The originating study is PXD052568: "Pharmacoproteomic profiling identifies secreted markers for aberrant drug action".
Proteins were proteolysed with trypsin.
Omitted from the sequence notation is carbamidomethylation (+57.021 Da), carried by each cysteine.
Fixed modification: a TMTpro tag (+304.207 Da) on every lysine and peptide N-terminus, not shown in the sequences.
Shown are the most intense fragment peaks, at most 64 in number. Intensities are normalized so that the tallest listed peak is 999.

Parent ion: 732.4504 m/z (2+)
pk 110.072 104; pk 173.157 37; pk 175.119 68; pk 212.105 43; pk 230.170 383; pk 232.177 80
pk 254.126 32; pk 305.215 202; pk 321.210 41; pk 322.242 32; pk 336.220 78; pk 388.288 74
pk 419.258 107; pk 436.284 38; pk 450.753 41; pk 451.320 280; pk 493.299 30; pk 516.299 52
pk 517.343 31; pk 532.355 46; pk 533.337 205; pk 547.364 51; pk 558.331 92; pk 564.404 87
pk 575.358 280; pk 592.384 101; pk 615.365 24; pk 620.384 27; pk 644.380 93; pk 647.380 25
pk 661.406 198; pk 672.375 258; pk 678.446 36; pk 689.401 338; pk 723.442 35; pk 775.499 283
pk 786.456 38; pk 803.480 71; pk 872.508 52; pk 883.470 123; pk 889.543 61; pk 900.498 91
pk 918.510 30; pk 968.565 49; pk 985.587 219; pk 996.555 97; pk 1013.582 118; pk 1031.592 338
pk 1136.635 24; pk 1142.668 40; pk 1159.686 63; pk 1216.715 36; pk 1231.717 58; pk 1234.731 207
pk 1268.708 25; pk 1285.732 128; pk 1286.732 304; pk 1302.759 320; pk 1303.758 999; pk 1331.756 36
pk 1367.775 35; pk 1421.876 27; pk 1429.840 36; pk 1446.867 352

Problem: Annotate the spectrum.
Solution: 451.320 -> y(1); 564.404 -> y(2); 678.446 -> y(3); 775.499 -> y(4); 889.543 -> y(5); 419.258 -> b(1); 575.358 -> b(2); 689.401 -> b(3); 786.456 -> b(4); 900.498 -> b(5); 450.753 -> b(5) 2+; 1013.582 -> b(6); 558.331 -> b(2)-NH3; 672.375 -> b(3)-NH3; 883.470 -> b(5)-NH3; 996.555 -> b(6)-NH3; 547.364 -> a(2); 661.406 -> a(3); 872.508 -> a(5); 985.587 -> a(6); 723.442 -> prec-H2O 2+; 305.215 -> intact tag

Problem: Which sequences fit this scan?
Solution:
1. NRNPNLK (99%)

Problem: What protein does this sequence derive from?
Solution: Chitinase-3-like protein 1 (CHI3L1, P36222), residues 85 to 91.

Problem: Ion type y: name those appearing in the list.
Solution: y1, y2, y3, y4 and y5.

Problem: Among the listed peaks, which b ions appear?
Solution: b1, b2, b3, b4, b5 and b6.